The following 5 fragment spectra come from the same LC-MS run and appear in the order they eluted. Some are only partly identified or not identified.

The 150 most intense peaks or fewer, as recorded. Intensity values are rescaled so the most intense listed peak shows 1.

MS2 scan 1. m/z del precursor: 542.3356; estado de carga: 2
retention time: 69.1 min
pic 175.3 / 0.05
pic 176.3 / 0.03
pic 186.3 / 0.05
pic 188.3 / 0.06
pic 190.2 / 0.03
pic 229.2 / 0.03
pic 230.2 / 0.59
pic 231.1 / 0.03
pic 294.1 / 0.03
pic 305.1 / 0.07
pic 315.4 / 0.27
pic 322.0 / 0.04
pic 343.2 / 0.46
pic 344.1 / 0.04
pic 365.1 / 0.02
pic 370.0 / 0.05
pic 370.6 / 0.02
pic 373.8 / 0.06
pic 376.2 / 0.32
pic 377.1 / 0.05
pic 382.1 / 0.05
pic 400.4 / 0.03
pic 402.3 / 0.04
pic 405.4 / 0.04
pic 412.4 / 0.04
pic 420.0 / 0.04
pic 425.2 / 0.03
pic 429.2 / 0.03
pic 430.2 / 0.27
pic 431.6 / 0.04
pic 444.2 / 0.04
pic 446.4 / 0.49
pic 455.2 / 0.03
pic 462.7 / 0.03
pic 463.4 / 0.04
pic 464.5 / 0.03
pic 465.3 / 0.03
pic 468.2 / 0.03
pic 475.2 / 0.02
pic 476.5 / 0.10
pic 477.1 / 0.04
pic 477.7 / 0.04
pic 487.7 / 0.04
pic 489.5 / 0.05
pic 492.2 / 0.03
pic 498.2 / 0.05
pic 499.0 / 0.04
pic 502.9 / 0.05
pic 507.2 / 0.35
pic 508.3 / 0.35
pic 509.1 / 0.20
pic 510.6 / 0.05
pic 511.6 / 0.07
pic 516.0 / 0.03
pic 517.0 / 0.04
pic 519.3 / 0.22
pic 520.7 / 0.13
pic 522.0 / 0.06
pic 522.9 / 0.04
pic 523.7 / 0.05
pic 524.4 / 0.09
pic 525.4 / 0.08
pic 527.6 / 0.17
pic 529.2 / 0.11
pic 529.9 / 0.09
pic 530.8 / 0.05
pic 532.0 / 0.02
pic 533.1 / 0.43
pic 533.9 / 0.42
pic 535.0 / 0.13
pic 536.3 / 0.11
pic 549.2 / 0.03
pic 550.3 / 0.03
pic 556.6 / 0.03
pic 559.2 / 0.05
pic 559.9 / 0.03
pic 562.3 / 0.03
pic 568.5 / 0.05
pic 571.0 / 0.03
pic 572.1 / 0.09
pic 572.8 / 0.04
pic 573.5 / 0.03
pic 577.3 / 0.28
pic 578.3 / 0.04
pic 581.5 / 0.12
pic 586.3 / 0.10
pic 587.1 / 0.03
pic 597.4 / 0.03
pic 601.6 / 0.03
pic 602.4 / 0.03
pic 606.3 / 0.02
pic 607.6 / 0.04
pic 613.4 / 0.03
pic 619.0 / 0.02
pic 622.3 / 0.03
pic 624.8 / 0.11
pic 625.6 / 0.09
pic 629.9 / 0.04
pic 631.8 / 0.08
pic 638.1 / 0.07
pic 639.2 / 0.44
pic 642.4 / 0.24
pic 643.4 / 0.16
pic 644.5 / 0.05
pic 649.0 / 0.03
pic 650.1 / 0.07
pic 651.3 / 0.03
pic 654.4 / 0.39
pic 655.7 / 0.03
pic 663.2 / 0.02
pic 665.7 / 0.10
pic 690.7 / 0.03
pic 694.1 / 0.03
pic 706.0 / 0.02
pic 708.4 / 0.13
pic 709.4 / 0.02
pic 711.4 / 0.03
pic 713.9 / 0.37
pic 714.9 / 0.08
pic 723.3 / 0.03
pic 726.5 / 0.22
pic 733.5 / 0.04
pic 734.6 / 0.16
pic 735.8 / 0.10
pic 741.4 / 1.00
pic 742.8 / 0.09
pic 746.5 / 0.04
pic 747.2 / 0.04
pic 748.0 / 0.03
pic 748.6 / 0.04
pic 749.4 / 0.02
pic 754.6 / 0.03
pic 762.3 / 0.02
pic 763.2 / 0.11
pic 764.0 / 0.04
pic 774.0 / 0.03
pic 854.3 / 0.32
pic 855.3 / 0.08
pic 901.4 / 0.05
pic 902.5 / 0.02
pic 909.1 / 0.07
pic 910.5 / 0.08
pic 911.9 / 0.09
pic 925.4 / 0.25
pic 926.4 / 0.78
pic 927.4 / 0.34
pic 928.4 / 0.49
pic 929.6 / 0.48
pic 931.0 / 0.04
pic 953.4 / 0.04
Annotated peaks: none made
Ranked matches: unidentified
Observed mass: 1082.657 Da

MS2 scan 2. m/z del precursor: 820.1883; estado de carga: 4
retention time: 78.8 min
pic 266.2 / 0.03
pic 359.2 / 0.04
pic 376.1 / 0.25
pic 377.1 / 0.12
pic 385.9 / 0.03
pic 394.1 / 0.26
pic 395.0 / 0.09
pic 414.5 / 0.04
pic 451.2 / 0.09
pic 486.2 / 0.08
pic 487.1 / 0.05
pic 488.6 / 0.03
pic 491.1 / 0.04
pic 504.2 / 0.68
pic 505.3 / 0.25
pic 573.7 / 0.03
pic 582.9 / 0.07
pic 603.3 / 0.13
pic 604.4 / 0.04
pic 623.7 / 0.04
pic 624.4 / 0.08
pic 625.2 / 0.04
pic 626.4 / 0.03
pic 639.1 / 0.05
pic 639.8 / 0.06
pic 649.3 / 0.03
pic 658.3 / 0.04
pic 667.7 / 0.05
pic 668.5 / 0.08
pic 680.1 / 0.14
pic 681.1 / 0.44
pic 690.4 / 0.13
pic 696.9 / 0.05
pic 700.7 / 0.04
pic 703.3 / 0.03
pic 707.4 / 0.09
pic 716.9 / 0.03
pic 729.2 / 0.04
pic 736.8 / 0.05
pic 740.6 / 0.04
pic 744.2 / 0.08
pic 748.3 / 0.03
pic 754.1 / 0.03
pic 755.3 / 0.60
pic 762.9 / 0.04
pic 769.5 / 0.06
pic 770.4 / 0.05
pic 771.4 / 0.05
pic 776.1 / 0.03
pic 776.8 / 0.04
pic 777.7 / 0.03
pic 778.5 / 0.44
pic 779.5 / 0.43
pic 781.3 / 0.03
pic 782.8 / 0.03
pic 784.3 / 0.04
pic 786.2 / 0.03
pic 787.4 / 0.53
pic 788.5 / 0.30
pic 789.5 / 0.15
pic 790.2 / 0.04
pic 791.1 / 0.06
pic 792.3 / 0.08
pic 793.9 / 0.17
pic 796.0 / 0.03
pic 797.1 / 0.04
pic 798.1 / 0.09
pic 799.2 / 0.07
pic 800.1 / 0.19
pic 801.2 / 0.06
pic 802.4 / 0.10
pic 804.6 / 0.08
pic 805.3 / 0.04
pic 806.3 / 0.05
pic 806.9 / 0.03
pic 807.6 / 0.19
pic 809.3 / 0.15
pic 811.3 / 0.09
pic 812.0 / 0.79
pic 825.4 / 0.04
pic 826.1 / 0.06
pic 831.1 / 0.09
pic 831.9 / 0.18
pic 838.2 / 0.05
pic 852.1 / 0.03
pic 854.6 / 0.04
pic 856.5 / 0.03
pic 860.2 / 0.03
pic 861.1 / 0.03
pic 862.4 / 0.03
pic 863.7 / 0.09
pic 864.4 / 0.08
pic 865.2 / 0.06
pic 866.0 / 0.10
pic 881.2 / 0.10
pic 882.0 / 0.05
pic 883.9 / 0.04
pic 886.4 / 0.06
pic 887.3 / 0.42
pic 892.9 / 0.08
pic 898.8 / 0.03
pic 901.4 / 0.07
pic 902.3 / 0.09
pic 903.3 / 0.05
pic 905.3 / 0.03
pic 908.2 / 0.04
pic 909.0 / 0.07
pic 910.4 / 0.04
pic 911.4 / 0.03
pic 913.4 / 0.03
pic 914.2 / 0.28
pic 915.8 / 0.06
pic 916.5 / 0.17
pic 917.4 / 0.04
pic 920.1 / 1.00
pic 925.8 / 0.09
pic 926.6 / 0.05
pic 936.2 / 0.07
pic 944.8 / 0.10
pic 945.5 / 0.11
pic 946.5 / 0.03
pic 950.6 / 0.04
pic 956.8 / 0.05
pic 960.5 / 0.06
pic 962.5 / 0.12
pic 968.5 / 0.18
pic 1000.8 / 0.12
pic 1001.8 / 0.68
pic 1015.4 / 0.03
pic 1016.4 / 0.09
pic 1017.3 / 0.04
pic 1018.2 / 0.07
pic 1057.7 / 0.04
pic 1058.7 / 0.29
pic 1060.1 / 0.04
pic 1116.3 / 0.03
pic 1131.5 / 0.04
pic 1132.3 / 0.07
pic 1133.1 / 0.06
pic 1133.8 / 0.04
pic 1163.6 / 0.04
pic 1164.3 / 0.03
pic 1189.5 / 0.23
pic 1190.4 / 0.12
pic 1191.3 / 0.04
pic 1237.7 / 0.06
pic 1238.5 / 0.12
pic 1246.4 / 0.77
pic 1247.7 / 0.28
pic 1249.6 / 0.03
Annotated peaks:
376.1  y1
394.1  y5++
451.2  y6++
504.2  y2
505.3  y2 M+1
603.3  y3
604.4  y3 M+1
690.4  y4
778.5  b13++
787.4  y5
788.5  y5 M+1
901.4  y6
944.8  b17++
1016.4  y7
1017.3  y7 M+1
1163.6  y8
1189.5  b21++
1246.4  b22++
Ranked matches: {"[TMT6plex]-LAPASTM[Oxidation]ASQRPVSSTGINFDNPSVQK[TMT6plex]": "99%"}
Observed mass: 3276.724 Da

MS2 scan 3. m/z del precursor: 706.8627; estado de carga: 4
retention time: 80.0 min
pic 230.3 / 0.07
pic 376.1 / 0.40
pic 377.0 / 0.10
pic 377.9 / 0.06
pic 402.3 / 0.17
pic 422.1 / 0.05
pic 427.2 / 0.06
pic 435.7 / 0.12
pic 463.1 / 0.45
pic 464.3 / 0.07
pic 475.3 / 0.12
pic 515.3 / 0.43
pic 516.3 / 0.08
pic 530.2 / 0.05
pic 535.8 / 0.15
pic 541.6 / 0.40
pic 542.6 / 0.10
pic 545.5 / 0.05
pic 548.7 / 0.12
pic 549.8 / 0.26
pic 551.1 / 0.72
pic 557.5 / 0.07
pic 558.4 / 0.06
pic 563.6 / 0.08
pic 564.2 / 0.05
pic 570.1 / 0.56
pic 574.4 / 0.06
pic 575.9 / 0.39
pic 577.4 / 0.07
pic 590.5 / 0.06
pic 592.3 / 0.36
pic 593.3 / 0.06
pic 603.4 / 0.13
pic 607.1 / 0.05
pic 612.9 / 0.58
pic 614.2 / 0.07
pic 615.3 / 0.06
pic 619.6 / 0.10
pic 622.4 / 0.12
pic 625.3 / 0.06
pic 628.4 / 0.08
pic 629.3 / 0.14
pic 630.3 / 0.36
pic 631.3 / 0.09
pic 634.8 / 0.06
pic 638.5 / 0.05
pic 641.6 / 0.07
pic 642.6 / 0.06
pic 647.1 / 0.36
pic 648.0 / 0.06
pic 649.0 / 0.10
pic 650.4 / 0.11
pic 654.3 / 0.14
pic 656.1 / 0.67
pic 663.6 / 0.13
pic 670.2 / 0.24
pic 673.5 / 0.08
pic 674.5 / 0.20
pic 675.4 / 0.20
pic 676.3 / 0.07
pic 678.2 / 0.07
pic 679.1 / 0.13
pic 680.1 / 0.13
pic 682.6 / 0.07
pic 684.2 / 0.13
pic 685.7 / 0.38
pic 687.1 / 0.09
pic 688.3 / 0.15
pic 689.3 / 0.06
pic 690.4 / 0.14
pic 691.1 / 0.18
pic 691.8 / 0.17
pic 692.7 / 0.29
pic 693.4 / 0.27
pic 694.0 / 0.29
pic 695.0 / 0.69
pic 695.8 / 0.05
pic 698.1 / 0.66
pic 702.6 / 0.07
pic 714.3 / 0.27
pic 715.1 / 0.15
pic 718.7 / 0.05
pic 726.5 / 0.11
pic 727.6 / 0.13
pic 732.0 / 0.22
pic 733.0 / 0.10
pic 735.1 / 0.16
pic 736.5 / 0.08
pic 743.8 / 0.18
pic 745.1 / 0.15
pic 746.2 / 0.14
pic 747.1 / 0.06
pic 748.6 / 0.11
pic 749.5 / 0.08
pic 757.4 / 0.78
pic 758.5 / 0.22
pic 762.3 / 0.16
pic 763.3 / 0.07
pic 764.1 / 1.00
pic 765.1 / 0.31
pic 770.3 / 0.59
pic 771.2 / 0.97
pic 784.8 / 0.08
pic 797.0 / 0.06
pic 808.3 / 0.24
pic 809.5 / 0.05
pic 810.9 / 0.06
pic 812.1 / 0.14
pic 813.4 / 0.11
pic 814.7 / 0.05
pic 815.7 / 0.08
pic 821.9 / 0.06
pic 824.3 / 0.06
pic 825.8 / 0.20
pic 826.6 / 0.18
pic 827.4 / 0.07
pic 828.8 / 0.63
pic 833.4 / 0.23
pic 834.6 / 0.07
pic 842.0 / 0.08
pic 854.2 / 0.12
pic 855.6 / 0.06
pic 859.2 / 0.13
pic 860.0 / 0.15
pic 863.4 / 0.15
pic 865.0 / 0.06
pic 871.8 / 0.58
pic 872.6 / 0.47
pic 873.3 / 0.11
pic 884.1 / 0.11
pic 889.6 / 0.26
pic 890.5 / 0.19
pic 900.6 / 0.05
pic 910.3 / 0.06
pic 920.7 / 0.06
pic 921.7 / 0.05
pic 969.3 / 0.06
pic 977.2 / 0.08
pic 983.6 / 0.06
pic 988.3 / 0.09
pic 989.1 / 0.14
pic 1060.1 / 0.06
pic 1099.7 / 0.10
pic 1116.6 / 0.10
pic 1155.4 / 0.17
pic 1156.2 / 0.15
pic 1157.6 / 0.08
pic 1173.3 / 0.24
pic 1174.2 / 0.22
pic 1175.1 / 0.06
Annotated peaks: none made
Ranked matches: unassigned
Observed mass: 2823.422 Da

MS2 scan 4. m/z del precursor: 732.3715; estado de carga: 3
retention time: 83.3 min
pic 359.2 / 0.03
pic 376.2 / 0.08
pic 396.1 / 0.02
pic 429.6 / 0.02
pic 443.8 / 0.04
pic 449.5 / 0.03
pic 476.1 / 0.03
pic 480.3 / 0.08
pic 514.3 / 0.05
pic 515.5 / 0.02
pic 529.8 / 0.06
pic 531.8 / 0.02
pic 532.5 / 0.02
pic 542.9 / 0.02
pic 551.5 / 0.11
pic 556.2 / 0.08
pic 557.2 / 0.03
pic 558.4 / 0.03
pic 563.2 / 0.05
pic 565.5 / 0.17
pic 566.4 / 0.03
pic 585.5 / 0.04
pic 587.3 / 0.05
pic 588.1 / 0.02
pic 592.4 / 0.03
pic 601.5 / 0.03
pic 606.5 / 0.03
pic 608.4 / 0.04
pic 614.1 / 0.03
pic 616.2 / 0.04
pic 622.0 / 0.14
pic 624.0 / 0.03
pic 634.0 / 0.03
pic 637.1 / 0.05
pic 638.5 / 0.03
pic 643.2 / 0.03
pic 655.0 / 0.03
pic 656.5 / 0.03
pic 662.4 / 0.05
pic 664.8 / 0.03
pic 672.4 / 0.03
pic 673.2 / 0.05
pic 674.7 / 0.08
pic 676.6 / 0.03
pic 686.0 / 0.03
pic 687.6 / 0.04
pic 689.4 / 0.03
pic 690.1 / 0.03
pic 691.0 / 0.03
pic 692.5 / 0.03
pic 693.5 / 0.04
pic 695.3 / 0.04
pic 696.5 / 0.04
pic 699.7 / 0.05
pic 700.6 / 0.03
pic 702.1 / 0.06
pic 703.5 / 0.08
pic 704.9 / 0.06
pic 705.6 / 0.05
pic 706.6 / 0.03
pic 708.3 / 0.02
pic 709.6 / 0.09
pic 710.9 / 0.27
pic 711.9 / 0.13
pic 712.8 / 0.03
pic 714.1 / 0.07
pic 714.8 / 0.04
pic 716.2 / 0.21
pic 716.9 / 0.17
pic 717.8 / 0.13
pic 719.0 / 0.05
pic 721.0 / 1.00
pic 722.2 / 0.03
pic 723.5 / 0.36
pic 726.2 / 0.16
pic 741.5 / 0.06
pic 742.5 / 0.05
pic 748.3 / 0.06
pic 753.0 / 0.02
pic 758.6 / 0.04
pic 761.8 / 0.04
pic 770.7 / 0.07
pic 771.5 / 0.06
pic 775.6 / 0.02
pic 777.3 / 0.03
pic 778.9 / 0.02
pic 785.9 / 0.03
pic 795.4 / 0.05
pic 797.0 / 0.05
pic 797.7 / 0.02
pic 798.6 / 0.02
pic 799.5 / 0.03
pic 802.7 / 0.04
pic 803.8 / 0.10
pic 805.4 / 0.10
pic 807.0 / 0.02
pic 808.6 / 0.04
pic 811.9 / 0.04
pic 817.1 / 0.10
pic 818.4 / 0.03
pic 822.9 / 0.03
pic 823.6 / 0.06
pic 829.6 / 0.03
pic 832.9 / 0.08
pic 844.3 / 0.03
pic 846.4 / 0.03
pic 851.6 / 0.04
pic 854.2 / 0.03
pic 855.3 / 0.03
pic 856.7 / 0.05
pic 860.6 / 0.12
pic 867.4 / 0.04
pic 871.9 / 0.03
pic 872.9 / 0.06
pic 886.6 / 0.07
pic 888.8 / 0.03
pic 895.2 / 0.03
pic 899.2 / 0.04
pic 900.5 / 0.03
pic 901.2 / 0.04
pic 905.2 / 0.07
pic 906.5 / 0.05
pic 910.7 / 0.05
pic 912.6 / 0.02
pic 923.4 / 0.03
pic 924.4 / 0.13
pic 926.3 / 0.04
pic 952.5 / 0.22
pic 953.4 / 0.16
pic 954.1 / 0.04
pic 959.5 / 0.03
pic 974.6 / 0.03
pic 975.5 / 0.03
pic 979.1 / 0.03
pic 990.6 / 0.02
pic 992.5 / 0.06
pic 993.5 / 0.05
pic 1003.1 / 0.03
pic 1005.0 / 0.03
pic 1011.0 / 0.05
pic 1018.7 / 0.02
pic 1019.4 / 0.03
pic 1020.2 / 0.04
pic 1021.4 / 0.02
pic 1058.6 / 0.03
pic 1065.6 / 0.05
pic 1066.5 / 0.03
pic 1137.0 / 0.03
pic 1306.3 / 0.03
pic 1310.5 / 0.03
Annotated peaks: none made
Ranked matches: no confident match
Observed mass: 2194.093 Da

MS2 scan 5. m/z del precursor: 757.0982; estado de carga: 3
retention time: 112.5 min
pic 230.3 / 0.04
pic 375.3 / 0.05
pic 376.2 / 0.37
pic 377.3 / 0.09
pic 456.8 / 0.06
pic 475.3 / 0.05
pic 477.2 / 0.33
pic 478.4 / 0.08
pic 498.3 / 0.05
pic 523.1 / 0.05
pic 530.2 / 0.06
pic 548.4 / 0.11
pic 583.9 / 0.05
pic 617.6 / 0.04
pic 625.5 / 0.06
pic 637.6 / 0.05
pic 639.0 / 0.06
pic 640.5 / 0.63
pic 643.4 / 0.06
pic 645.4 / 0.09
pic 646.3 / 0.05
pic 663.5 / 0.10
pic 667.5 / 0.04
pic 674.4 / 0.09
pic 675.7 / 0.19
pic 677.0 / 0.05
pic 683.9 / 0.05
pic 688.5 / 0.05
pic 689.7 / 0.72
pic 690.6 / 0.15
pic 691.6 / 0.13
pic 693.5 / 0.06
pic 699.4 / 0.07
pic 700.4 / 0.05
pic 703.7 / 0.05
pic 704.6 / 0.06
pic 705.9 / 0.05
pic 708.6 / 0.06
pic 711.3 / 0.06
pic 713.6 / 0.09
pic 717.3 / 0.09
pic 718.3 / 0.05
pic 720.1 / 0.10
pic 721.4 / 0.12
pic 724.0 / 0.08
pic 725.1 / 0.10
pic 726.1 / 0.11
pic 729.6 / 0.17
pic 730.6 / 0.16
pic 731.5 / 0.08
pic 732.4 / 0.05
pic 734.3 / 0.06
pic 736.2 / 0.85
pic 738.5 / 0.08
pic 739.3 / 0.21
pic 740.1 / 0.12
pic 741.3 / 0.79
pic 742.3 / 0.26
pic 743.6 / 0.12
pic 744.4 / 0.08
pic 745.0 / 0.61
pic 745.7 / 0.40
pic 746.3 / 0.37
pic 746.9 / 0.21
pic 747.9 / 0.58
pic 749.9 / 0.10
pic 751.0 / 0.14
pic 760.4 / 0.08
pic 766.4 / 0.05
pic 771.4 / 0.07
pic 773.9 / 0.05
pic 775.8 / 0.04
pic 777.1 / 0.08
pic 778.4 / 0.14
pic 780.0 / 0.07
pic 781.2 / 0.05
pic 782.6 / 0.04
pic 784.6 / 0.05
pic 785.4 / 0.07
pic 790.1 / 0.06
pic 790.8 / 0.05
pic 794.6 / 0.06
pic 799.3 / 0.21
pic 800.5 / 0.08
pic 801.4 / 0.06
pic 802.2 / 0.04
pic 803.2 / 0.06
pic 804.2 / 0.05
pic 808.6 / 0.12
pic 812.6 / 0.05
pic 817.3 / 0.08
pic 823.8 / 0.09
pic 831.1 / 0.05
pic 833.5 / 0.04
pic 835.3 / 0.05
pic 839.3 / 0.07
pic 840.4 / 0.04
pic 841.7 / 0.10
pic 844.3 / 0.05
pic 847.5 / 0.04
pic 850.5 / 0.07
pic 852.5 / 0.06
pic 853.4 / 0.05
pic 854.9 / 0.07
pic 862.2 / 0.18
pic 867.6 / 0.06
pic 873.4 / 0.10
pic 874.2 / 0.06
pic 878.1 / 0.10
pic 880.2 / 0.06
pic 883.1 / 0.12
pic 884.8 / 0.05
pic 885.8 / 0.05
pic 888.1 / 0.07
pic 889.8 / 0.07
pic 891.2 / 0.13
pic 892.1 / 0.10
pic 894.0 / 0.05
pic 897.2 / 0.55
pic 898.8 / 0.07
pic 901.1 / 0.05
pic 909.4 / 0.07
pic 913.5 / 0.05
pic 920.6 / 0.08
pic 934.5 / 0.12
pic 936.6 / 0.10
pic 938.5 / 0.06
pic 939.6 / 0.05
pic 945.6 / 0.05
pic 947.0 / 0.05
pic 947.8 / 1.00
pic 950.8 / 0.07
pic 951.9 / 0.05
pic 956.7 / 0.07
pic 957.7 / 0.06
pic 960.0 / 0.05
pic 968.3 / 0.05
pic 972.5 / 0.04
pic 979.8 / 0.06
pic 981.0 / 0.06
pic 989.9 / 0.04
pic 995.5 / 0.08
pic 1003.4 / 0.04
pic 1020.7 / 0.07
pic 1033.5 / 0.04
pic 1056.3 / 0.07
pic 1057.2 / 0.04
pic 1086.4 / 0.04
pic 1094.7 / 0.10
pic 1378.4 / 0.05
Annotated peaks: none made
Ranked matches: no peptide assigned
Observed mass: 2268.273 Da

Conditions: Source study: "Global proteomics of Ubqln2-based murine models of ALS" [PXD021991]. The study covers Homo sapiens and Mus musculus. Experimental condition: material: hippocampus; tmt channels: Ubqln2 knockout and wild type littermates mixed; method: TMT10-plex SPS-MS3, Orbitrap Fusion; fraction: 1. Protease for the digest: trypsin. Fragmentation was carried out by CID. Fragment m/z values are accurate only to about 0.5.